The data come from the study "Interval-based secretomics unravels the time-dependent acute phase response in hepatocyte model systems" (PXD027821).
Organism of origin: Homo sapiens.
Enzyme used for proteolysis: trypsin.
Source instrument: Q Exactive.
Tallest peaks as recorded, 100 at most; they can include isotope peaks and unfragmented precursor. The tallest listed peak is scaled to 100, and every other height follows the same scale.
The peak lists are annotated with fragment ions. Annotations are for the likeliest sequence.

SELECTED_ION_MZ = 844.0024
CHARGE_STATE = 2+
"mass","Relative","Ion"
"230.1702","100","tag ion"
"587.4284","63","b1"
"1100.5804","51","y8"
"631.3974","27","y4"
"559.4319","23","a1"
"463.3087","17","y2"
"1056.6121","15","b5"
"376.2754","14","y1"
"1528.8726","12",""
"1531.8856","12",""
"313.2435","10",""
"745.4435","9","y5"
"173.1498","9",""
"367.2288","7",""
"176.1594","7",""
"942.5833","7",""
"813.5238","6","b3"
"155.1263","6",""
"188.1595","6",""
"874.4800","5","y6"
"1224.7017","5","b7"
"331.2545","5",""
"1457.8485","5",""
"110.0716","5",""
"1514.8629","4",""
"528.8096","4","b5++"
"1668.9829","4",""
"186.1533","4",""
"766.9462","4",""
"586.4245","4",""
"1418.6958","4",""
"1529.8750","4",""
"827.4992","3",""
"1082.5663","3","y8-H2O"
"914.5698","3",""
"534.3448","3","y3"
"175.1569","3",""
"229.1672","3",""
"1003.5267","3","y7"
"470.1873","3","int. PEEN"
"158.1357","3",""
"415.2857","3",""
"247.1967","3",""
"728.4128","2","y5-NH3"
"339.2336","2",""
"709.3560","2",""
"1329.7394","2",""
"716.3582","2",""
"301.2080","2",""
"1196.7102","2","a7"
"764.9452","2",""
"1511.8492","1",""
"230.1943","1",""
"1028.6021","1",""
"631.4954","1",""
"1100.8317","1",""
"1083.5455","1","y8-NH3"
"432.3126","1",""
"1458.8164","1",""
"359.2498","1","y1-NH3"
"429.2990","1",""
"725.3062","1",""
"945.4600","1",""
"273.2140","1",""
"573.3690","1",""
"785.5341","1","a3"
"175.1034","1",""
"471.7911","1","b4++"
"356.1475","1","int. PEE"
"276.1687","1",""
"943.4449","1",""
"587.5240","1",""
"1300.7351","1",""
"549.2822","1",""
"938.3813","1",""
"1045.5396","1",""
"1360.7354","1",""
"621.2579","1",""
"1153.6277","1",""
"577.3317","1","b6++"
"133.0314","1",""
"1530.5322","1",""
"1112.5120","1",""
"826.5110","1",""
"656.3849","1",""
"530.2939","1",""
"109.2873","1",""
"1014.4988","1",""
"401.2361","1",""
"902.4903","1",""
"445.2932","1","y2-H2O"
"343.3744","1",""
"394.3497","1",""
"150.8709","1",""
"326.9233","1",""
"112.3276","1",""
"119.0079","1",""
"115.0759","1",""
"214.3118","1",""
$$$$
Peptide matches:
1. [TMT6plex]-K[TMT6plex]PEENPASK[TMT6plex] | 99%
Calculated mass: 1685.9921 Da | Bond coverage: 8 of 8 | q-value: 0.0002 | Residues the ladder does not order: none